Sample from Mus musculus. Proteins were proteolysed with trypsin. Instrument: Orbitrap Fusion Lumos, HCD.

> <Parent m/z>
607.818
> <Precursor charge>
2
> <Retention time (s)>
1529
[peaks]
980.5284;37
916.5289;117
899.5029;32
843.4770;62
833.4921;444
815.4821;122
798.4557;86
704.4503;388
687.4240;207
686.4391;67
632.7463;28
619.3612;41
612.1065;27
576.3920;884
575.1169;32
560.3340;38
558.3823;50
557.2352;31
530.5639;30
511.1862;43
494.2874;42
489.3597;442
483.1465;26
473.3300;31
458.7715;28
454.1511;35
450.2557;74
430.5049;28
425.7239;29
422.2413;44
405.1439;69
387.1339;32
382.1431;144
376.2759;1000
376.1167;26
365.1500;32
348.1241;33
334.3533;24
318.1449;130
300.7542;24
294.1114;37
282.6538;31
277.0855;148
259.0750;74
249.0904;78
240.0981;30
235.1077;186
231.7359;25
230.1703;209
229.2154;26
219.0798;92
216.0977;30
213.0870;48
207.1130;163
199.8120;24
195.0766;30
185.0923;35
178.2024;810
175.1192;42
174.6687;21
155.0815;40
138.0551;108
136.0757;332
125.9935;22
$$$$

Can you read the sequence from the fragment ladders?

The neutral mass is 1213.621 Da for the 2+ precursor at m/z 607.818.

y ladder as read from the C-terminus, with water plus a proton (19.018) as the base:
y1 376.2759: +357.2581 = K(+229.16)
y2 489.3597: +113.0838 = L/I
y3 576.3920: +87.0323 = S
y4 704.4503: +128.0583 = Q
y5 833.4921: +129.0418 = E
y6 980.5284: +147.0363 = M(+15.99)
Whole peptide (MH+) minus the last y ion: 234.10 = perhaps A + Y, or F + S, or H + P (order unknown)

b ladder, starting at 1.007 for a proton, read from the N-terminus:
b2 235.1077: +234.1004 = perhaps A + Y, or F + S, or H + P (order unknown)
b3 382.1431: +147.0354 = M(+15.99)
b4 511.1862: +129.0431 = E

The steps fix {234.1004}M(+15.99)EQSLK(+229.16), where a mass stands for residues that they leave open. L is written for L/I.

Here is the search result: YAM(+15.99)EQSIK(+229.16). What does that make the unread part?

234.1004: YA, 234.100 by calculation
Whole peptide: calculated 1213.622 Da, measured 1213.621.

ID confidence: near certain
Peak assignments:
- immonium Y, 136.0757
- a2, 207.1130
- internal QS, 216.0977
- internal AM(+15.99), 219.0798
- intact tag, 230.1703
- b2, 235.1077
- internal M(+15.99)E-CO, 249.0904
- internal M(+15.99)E-H2O, 259.0750
- internal M(+15.99)E, 277.0855
- b3-CH4SO, 318.1449
- internal AM(+15.99)E, 348.1241
- y1, 376.2759
- b3, 382.1431
- internal M(+15.99)EQ-H2O, 387.1339
- internal M(+15.99)EQ, 405.1439
- y2, 489.3597
- b4, 511.1862
- y3-H2O, 558.3823
- y3, 576.3920
- y4-H2O, 686.4391
- y4-NH3, 687.4240
- y4, 704.4503
- y5-H2O, 815.4821
- y5, 833.4921
- y6-CH4SO, 916.5289
- y6, 980.5284